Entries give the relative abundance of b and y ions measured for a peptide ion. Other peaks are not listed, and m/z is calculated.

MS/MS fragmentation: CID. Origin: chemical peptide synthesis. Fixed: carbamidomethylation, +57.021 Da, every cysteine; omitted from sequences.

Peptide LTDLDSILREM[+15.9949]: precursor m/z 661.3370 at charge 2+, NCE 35
(215.139 m/z, 41) = b2, (295.096 m/z, 110) = y2, (330.166 m/z, 170) = b3, (339.186 m/z, 1) = y5(2+), (440.216 m/z, 2) = y7(2+)
(443.250 m/z, 106) = b4, (451.197 m/z, 879) = y3, (496.758 m/z, 14) = y8(2+), (514.293 m/z, 22) = b9(2+), (554.271 m/z, 31) = y9(2+)
(558.277 m/z, 253) = b5, (564.281 m/z, 999) = y4, (578.814 m/z, 46) = b10(2+), (604.795 m/z, 41) = y10(2+), (645.309 m/z, 90) = b6
(677.365 m/z, 225) = y5, (758.393 m/z, 346) = b7, (764.397 m/z, 504) = y6, (871.477 m/z, 297) = b8, (879.424 m/z, 596) = y7
(992.508 m/z, 127) = y8, (1027.578 m/z, 605) = b9, (1107.535 m/z, 318) = y9, (1156.621 m/z, 238) = b10, (1208.583 m/z, 22) = y10

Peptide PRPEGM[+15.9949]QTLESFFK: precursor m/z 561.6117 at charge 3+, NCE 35
(221.128 m/z, 10) = y3(2+), (254.161 m/z, 285) = b2, (269.143 m/z, 39) = b5(2+), (294.181 m/z, 121) = y2, (329.166 m/z, 45) = y5(2+)
(342.660 m/z, 407) = b6(2+), (351.214 m/z, 159) = b3, (385.708 m/z, 90) = y6(2+), (406.690 m/z, 716) = b7(2+), (436.232 m/z, 125) = y7(2+)
(441.250 m/z, 111) = y3, (457.213 m/z, 846) = b8(2+), (480.257 m/z, 122) = b4, (500.261 m/z, 457) = y8(2+), (513.755 m/z, 755) = b9(2+)
(528.282 m/z, 399) = y4, (537.278 m/z, 174) = b5, (573.779 m/z, 16) = y9(2+), (578.277 m/z, 240) = b10(2+), (602.289 m/z, 36) = y10(2+)
(657.324 m/z, 799) = y5, (684.313 m/z, 260) = b6, (715.337 m/z, 465) = y12(2+), (768.861 m/z, 86) = b13(2+), (770.408 m/z, 999) = y6
(793.388 m/z, 133) = y13(2+), (812.372 m/z, 101) = b7, (871.456 m/z, 422) = y7, (913.420 m/z, 30) = b8, (999.515 m/z, 162) = y8
(1026.504 m/z, 54) = b9, (1146.550 m/z, 3) = y9, (1203.571 m/z, 3) = y10

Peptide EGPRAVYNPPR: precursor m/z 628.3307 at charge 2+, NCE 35
(175.119 m/z, 1) = y1, (256.135 m/z, 1) = b5(2+), (272.172 m/z, 5) = y2, (284.124 m/z, 1) = b3, (305.669 m/z, 1) = b6(2+)
(323.669 m/z, 1) = y5(2+), (369.224 m/z, 48) = y3, (373.203 m/z, 2) = y6(2+), (387.201 m/z, 1) = b7(2+), (440.225 m/z, 10) = b4
(444.222 m/z, 4) = b8(2+), (483.267 m/z, 20) = y4, (486.772 m/z, 5) = y8(2+), (492.749 m/z, 3) = b9(2+), (511.262 m/z, 2) = b5
(535.299 m/z, 16) = y9(2+), (541.275 m/z, 7) = b10(2+), (563.809 m/z, 999) = y10(2+), (610.331 m/z, 50) = b6, (646.331 m/z, 42) = y5
(745.399 m/z, 36) = y6, (773.394 m/z, 15) = b7, (816.436 m/z, 56) = y7, (887.437 m/z, 88) = b8, (972.537 m/z, 1) = y8
(984.490 m/z, 5) = b9, (1081.542 m/z, 10) = b10, (1126.612 m/z, 1) = y10

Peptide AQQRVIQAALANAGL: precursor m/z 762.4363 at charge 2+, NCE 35
(260.160 m/z, 18) = y3, (328.162 m/z, 3) = b3, (374.203 m/z, 90) = y4, (445.241 m/z, 141) = y5, (448.259 m/z, 9) = b8(2+)
(483.778 m/z, 90) = b9(2+), (484.263 m/z, 90) = b4, (540.320 m/z, 197) = b10(2+), (558.325 m/z, 199) = y6, (575.838 m/z, 283) = b11(2+)
(583.331 m/z, 61) = b5, (629.362 m/z, 110) = y7, (632.860 m/z, 360) = b12(2+), (662.888 m/z, 34) = y13(2+), (668.378 m/z, 999) = b13(2+)
(696.415 m/z, 445) = b6, (696.889 m/z, 445) = b14(2+), (700.399 m/z, 91) = y8, (824.474 m/z, 167) = b7, (828.457 m/z, 121) = y9
(895.511 m/z, 182) = b8, (941.541 m/z, 46) = y10, (966.548 m/z, 408) = b9, (1040.610 m/z, 5) = y11, (1079.632 m/z, 463) = b10
(1150.669 m/z, 332) = b11, (1196.711 m/z, 8) = y12, (1264.712 m/z, 24) = b12, (1324.770 m/z, 8) = y13, (1335.749 m/z, 1) = b13

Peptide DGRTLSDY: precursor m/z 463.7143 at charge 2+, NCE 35
(173.056 m/z, 8) = b2, (182.081 m/z, 577) = y1, (272.148 m/z, 8) = b5(2+), (297.108 m/z, 378) = y2, (315.664 m/z, 14) = b6(2+)
(329.157 m/z, 79) = b3, (373.177 m/z, 223) = b7(2+), (377.690 m/z, 2) = y6(2+), (384.140 m/z, 254) = y3, (406.201 m/z, 17) = y7(2+)
(430.204 m/z, 31) = b4, (497.224 m/z, 23) = y4, (543.289 m/z, 518) = b5, (598.272 m/z, 55) = y5, (630.321 m/z, 453) = b6
(745.348 m/z, 999) = b7, (754.373 m/z, 12) = y6, (811.394 m/z, 2) = y7

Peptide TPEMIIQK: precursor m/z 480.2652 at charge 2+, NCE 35
(147.113 m/z, 25) = y1, (199.108 m/z, 91) = b2, (251.173 m/z, 4) = y4(2+), (275.171 m/z, 50) = y2, (316.694 m/z, 2) = y5(2+)
(328.150 m/z, 57) = b3, (381.215 m/z, 13) = y6(2+), (388.255 m/z, 118) = y3, (429.741 m/z, 999) = y7(2+), (459.191 m/z, 40) = b4
(501.340 m/z, 97) = y4, (572.275 m/z, 57) = b5, (632.380 m/z, 175) = y5, (685.359 m/z, 41) = b6, (761.423 m/z, 253) = y6
(813.417 m/z, 46) = b7, (858.475 m/z, 44) = y7

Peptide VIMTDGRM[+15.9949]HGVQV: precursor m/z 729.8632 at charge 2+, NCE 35
(213.160 m/z, 12) = b2, (246.145 m/z, 45) = y2, (344.200 m/z, 30) = b3, (345.213 m/z, 35) = y3, (387.202 m/z, 18) = b7(2+)
(402.235 m/z, 28) = y4, (445.248 m/z, 26) = b4, (450.229 m/z, 41) = y8(2+), (507.743 m/z, 40) = y9(2+), (529.250 m/z, 50) = b9(2+)
(539.294 m/z, 94) = y5, (557.760 m/z, 286) = b10(2+), (558.267 m/z, 286) = y10(2+), (560.275 m/z, 76) = b5, (607.294 m/z, 209) = b11(2+)
(617.296 m/z, 8) = b6, (623.787 m/z, 395) = y11(2+), (671.324 m/z, 999) = b12(2+), (680.329 m/z, 320) = y12(2+), (686.329 m/z, 113) = y6
(773.397 m/z, 45) = b7, (899.452 m/z, 157) = y8, (920.433 m/z, 68) = b8, (1014.479 m/z, 86) = y9, (1057.492 m/z, 218) = b9
(1114.513 m/z, 47) = b10, (1115.526 m/z, 111) = y10, (1213.582 m/z, 170) = b11, (1246.567 m/z, 44) = y11

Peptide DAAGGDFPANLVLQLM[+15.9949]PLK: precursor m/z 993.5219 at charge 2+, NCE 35
(315.130 m/z, 1) = b4, (357.250 m/z, 137) = y3, (372.151 m/z, 27) = b5, (487.178 m/z, 25) = b6, (504.285 m/z, 150) = y4
(592.857 m/z, 8) = y10(2+), (617.369 m/z, 126) = y5, (628.376 m/z, 5) = y11(2+), (634.247 m/z, 219) = b7, (676.902 m/z, 54) = y12(2+)
(731.299 m/z, 59) = b8, (745.428 m/z, 180) = y6, (750.436 m/z, 82) = y13(2+), (802.337 m/z, 54) = b9, (836.461 m/z, 41) = y15(2+)
(858.512 m/z, 432) = y7, (864.971 m/z, 119) = y16(2+), (900.490 m/z, 142) = y17(2+), (916.380 m/z, 61) = b10, (936.008 m/z, 75) = y18(2+)
(957.580 m/z, 209) = y8, (1029.464 m/z, 114) = b11, (1070.664 m/z, 95) = y9, (1128.532 m/z, 171) = b12, (1184.707 m/z, 73) = y10
(1241.616 m/z, 144) = b13, (1255.744 m/z, 100) = y11, (1352.797 m/z, 999) = y12, (1369.675 m/z, 98) = b14, (1482.759 m/z, 144) = b15
(1499.865 m/z, 133) = y13, (1614.892 m/z, 34) = y14, (1629.794 m/z, 215) = b16, (1671.914 m/z, 15) = y15, (1726.847 m/z, 9) = b17
(1728.935 m/z, 9) = y16, (1799.972 m/z, 2) = y17, (1839.931 m/z, 28) = b18

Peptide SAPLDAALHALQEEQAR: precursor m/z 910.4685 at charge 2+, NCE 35
(256.129 m/z, 1) = b3, (369.213 m/z, 11) = b4, (374.215 m/z, 35) = y3, (438.732 m/z, 7) = b9(2+), (474.251 m/z, 2) = b10(2+)
(484.240 m/z, 9) = b5, (503.257 m/z, 73) = y4, (541.273 m/z, 36) = y9(2+), (555.277 m/z, 14) = b6, (594.822 m/z, 2) = b12(2+)
(597.815 m/z, 15) = y10(2+), (626.314 m/z, 36) = b7, (632.300 m/z, 97) = y5, (633.333 m/z, 46) = y11(2+), (668.852 m/z, 121) = y12(2+)
(726.365 m/z, 64) = y13(2+), (739.398 m/z, 36) = b8, (760.358 m/z, 159) = y6, (782.908 m/z, 6) = y14(2+), (787.894 m/z, 13) = b15(2+)
(823.413 m/z, 39) = b16(2+), (831.434 m/z, 999) = y15(2+), (866.952 m/z, 12) = y16(2+), (873.442 m/z, 275) = y7, (876.457 m/z, 173) = b9
(944.480 m/z, 482) = y8, (947.495 m/z, 140) = b10, (1060.579 m/z, 102) = b11, (1081.538 m/z, 710) = y9, (1188.637 m/z, 61) = b12
(1194.623 m/z, 249) = y10, (1265.660 m/z, 148) = y11, (1317.680 m/z, 56) = b13, (1336.697 m/z, 81) = y12, (1446.722 m/z, 45) = b14
(1451.724 m/z, 41) = y13, (1564.808 m/z, 11) = y14, (1574.781 m/z, 16) = b15, (1645.818 m/z, 21) = b16, (1661.861 m/z, 4) = y15

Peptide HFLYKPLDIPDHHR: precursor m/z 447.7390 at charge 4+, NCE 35
(143.071 m/z, 6) = b2(2+), (150.417 m/z, 1) = y3(3+), (156.593 m/z, 15) = y2(2+), (175.119 m/z, 157) = y1, (221.110 m/z, 3) = y5(3+)
(225.122 m/z, 493) = y3(2+), (230.464 m/z, 7) = b5(3+), (262.815 m/z, 19) = b6(3+), (281.145 m/z, 2) = b4(2+), (285.135 m/z, 244) = b2
(297.147 m/z, 8) = y7(3+), (312.178 m/z, 183) = y2, (331.162 m/z, 199) = y5(2+), (345.192 m/z, 40) = b5(2+), (367.193 m/z, 999) = y9(3+)
(376.546 m/z, 37) = b9(3+), (387.704 m/z, 571) = y6(2+), (393.719 m/z, 73) = b6(2+), (398.219 m/z, 165) = b3, (408.897 m/z, 24) = b10(3+)
(409.891 m/z, 47) = y10(3+), (449.237 m/z, 1) = y3, (450.261 m/z, 12) = b7(2+), (464.246 m/z, 23) = y11(3+), (492.926 m/z, 71) = b12(3+)
(501.940 m/z, 321) = y12(3+), (507.774 m/z, 482) = b8(2+), (538.612 m/z, 102) = b13(3+), (550.286 m/z, 526) = y9(2+), (550.963 m/z, 573) = y13(3+)
(561.282 m/z, 454) = b4, (564.264 m/z, 271) = y4, (564.316 m/z, 271) = b9(2+), (612.842 m/z, 6) = b10(2+), (614.333 m/z, 79) = y10(2+)
(661.316 m/z, 250) = y5, (670.356 m/z, 531) = b11(2+), (689.377 m/z, 206) = b5, (695.865 m/z, 21) = y11(2+), (738.885 m/z, 98) = b12(2+)
(752.407 m/z, 3) = y12(2+), (774.401 m/z, 29) = y6, (786.430 m/z, 7) = b6, (807.415 m/z, 5) = b13(2+), (889.427 m/z, 26) = y7
(899.514 m/z, 6) = b7, (1002.512 m/z, 2) = y8, (1014.541 m/z, 3) = b8, (1099.564 m/z, 2) = y9, (1127.625 m/z, 6) = b9
(1339.704 m/z, 2) = b11

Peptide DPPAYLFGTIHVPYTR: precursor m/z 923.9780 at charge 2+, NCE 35
(276.167 m/z, 1) = y2, (310.140 m/z, 2) = b3, (381.177 m/z, 3) = b4, (439.230 m/z, 2) = y3, (493.775 m/z, 1) = y8(2+)
(522.285 m/z, 1) = y9(2+), (536.283 m/z, 121) = y4, (544.240 m/z, 7) = b5, (606.806 m/z, 1) = b11(2+), (635.351 m/z, 22) = y5
(652.362 m/z, 3) = y11(2+), (656.340 m/z, 2) = b12(2+), (657.324 m/z, 18) = b6, (733.893 m/z, 4) = y12(2+), (769.412 m/z, 9) = y13(2+)
(772.410 m/z, 39) = y6, (786.398 m/z, 7) = b14(2+), (804.393 m/z, 20) = b7, (817.938 m/z, 39) = y14(2+), (861.414 m/z, 8) = b8
(866.464 m/z, 999) = y15(2+), (885.494 m/z, 13) = y7, (962.462 m/z, 11) = b9, (986.542 m/z, 12) = y8, (1043.563 m/z, 28) = y9
(1075.546 m/z, 13) = b10, (1190.632 m/z, 32) = y10, (1212.605 m/z, 16) = b11, (1303.716 m/z, 12) = y11, (1311.673 m/z, 86) = b12
(1408.726 m/z, 2) = b13, (1466.779 m/z, 6) = y12, (1537.816 m/z, 5) = y13, (1571.789 m/z, 2) = b14, (1634.869 m/z, 3) = y14
(1672.837 m/z, 2) = b15